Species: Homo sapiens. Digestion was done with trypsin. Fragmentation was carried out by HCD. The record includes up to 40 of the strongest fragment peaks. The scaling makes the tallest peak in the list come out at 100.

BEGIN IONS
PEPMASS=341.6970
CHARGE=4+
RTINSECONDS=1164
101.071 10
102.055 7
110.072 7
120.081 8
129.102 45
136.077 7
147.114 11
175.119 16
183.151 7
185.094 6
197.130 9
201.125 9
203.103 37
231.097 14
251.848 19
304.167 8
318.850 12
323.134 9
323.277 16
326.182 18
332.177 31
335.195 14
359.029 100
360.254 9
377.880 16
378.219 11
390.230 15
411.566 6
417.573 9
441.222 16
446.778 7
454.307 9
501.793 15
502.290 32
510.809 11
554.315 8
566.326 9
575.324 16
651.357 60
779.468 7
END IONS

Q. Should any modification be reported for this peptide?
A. No, there is none to report.

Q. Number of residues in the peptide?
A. 11 residues long.

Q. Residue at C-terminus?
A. Residue: arginine (R).

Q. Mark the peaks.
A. y5 (651.357) | y8-NH3 2+ (502.290) | y5 2+ (326.182) | y3 (441.222) | y1 (175.119) | y9 2+ (575.324) | y8-H2O 2+ (501.793) | y6 2+ (390.230) | y8 2+ (510.809) | imm. Q (101.071) | y10 3+ (417.573) | y9-H2O 2+ (566.326) | b2-H2O (197.130) | y4 (554.315) | y2 (304.167) | imm. E (102.055) | y7 2+ (446.778) | y6 (779.468) | imm. H (110.072)

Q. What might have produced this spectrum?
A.
1. LTEQLKPLHER - very high

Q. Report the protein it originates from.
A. Dedicator of cytokinesis protein 5 (DOCK5, Q9H7D0), residues 1611 to 1621.